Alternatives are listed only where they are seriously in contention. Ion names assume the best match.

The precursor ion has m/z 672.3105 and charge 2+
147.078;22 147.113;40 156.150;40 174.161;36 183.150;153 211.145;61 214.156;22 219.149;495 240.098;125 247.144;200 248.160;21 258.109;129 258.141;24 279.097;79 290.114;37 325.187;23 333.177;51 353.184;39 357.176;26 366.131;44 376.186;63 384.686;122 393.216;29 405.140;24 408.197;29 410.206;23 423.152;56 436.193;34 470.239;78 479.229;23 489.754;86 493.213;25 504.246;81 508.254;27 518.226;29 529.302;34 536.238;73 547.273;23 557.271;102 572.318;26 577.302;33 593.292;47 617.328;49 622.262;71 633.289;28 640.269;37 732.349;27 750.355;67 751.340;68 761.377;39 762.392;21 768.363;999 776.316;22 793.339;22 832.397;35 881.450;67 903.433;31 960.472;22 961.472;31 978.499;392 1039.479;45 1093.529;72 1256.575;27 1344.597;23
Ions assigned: 147.113 -> y1, 183.150 -> internal PL-28, 211.145 -> internal PL, 258.141 -> y2-18, 279.097 -> internal YD, 325.187 -> internal LPN, 333.177 -> y3, 366.131 -> b3, 384.686 -> y7^2, 436.193 -> internal PNSH, 470.239 -> y4, 489.754 -> y9^2, 493.213 -> internal PNSHG, 547.273 -> y10^2, 557.271 -> y5, 622.262 -> internal PNSHGE, 750.355 -> y7-18, 751.340 -> y7-17, 768.363 -> y7, 881.450 -> y8, 961.472 -> y9-17, 978.499 -> y9, 1093.529 -> y10
Peptide candidates:
1. SYDPLPNSHGEK (fairly confident)
PTMs: none
Formula: C58H86N16O21
Matched intensity: 55%
Cleavages seen: 8 of 11
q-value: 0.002
Organism: Homo sapiens
Precursor neutral mass: 1342.606 Da
Specificity: one end was not made by the enzyme
Stretches of unproven order: S1-Y2, P6-N7, G10-E11

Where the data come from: Sample source (organism): Homo sapiens. The protein sample was treated with trypsin for digestion. Data were collected with HCD fragmentation on Orbitrap Exploris 480.